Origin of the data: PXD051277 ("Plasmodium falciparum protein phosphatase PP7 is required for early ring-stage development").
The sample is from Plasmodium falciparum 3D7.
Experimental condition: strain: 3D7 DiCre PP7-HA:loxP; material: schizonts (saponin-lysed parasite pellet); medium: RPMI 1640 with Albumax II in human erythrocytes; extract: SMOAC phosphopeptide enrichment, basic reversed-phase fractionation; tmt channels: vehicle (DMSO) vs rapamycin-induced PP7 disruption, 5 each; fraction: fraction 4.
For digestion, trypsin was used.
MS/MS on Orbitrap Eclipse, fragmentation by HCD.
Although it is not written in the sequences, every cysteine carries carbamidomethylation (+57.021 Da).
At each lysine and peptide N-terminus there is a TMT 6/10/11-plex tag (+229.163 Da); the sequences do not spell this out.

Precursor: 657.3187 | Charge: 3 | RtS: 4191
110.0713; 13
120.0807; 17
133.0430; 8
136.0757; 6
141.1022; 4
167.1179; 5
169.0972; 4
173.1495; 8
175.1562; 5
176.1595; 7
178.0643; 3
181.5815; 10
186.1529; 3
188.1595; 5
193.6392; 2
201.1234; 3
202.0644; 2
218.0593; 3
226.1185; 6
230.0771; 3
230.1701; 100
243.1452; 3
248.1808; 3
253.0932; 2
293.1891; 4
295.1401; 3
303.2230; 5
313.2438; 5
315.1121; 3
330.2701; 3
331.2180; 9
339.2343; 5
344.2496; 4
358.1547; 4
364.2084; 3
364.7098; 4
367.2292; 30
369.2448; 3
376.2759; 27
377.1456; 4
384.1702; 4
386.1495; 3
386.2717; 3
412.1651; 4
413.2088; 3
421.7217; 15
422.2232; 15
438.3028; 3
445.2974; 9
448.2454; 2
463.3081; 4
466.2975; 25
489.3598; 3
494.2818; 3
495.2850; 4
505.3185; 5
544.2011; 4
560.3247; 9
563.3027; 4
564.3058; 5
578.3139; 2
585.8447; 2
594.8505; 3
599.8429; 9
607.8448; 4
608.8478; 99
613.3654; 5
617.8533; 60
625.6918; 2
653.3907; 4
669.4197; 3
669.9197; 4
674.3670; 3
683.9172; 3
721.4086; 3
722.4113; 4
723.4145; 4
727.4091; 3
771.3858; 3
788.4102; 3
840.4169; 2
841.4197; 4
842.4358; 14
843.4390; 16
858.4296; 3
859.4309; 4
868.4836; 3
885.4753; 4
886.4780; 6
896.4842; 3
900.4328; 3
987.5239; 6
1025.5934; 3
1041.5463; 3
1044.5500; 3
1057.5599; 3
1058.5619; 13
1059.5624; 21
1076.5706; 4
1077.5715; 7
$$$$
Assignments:
110.07	immonium H
120.08	immonium F
230.17	cleaved tag
339.23	a1
364.21	b4(2+)
367.23	b1
376.28	y1
377.15	internal FND
413.21	b5-NH3(2+)
421.72	b5(2+)
422.22	b5(2+) M+1
438.30	a2
445.30	y2-H3PO4
466.30	b2
560.32	y3-H3PO4
613.37	b3
674.37	y4-H3PO4
727.41	b4
788.41	y5-H3PO4
842.44	b5
Candidate: HVFNDLENNDS[+79.9663]K
Confidence: high
PTMs: phosphorylation on S11; Calculated mass: 1968.9348 Da; Matched intensity: 38%; Cleavages seen: 6 of 11; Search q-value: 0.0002; Taxon: Plasmodium falciparum; Order not shown by the fragments: L6-S11